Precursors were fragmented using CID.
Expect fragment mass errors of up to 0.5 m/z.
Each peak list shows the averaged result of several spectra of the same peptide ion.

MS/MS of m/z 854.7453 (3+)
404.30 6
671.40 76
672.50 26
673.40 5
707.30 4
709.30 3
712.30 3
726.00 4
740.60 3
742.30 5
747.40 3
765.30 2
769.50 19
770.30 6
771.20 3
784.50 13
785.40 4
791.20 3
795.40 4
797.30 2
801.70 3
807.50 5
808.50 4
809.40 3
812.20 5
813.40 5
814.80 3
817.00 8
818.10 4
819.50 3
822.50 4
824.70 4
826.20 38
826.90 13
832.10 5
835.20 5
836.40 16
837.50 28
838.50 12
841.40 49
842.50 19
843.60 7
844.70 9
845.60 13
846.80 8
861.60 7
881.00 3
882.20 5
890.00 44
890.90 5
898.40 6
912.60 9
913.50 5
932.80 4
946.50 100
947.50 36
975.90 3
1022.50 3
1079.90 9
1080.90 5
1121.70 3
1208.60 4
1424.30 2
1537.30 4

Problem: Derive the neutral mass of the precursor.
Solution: 2561.214 Da, the result of (m/z minus 1.00728) times 3.

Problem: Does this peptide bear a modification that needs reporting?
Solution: Yes, this peptide has carbamidomethylation on C5.

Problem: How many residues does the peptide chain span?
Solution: Its length is 23 residues.

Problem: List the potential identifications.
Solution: AELSC[+57.0215]MDSQWTDLLAGIPAVQEK - confident

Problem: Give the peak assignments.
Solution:
- y3, 404.30
- y6, 671.40
- y6 13C, 672.50
- b13++, 769.50
- y7, 784.50
- y7 13C, 785.40
- b14-H2O++, 817.00
- b14++, 826.20
- y15++, 835.20
- y8, 841.40
- y8 13C, 842.50
- b15++, 861.60
- b16-H2O++, 881.00
- b16++, 890.00
- y9, 912.60
- y9 13C, 913.50
- b17++, 946.50
- b9, 1022.50
- b20++, 1079.90
- y11-NH3, 1121.70